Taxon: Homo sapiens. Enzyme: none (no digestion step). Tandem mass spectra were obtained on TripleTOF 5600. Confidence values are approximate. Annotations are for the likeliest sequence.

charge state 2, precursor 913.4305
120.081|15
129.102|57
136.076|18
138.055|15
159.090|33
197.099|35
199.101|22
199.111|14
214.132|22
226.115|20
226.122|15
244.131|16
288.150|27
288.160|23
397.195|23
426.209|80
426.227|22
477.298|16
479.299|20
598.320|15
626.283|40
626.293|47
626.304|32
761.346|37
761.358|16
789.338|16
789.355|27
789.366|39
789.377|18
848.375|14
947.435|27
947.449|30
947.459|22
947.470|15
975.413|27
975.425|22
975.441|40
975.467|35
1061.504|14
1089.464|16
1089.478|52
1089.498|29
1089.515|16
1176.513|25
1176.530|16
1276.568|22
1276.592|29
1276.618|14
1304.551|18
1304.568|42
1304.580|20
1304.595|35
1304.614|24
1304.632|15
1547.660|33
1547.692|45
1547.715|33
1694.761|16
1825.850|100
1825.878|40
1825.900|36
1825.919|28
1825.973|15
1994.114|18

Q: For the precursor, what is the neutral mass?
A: Computed: 1824.846 Da. Method: (m/z − 1.00728) × 2.

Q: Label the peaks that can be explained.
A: b2 +GR (214.132), b4 +PD (426.209), b6 +AE (626.293), b7 +Y (789.355), b8 +W (975.425), b9 +N (1089.478), b10 +S (1176.513), b11 +Q (1304.568), b13 +KD (1547.692), b14 +F (1694.761), a7 (761.358), a8 (947.435), a11 (1276.568), p (1825.850), imm(F) (120.081), imm(Y) (136.076), imm(W) (159.090)

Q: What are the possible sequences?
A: GRPDAEYWNSQKDFL
Estimated probability: 99%